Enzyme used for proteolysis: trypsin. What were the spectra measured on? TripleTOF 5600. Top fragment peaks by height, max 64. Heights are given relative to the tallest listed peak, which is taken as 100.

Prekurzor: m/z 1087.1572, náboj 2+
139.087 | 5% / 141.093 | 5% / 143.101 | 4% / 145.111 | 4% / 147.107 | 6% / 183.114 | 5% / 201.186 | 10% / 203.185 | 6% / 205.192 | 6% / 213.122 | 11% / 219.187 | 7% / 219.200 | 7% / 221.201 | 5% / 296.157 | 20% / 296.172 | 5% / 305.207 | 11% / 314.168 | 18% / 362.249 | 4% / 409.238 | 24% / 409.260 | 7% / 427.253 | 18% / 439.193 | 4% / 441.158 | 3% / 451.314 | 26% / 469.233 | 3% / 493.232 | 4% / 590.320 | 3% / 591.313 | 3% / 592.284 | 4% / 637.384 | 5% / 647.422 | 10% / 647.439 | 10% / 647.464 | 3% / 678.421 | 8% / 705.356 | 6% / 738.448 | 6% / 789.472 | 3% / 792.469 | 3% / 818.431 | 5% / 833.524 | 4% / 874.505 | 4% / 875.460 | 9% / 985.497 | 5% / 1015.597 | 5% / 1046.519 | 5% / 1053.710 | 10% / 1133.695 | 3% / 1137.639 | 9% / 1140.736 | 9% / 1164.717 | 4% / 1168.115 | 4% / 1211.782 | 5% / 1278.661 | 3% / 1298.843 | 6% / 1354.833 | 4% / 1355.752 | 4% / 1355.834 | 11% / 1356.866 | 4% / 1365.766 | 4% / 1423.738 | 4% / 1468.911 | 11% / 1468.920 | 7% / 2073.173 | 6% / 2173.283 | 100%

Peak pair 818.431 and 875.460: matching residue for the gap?
The difference is 57.029, which corresponds to glycine (G), residue mass 57.021.

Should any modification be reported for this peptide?
Yes, report acetylation on the N-terminus, an iTRAQ 8-plex tag on K14 and an iTRAQ 8-plex tag on K15.

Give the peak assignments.
m/z 213.122: b2
m/z 296.157: b3-H2O
m/z 314.168: b3
m/z 409.238: b4-H2O
m/z 427.253: b4
m/z 451.314: y1
m/z 590.320: b5
m/z 678.421: y8 2+
m/z 705.356: b6
m/z 792.469: y10 2+
m/z 818.431: b7
m/z 875.460: b8
m/z 1053.710: y4
m/z 1140.736: y5
m/z 1211.782: y6
m/z 1298.843: y7
m/z 1355.834: y8
m/z 1468.920: y9

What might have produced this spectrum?
[Acetyl]-AVTLYDLGSASGLK[iTRAQ8plex]K[iTRAQ8plex]
Match confidence: near certain
Alternatives: none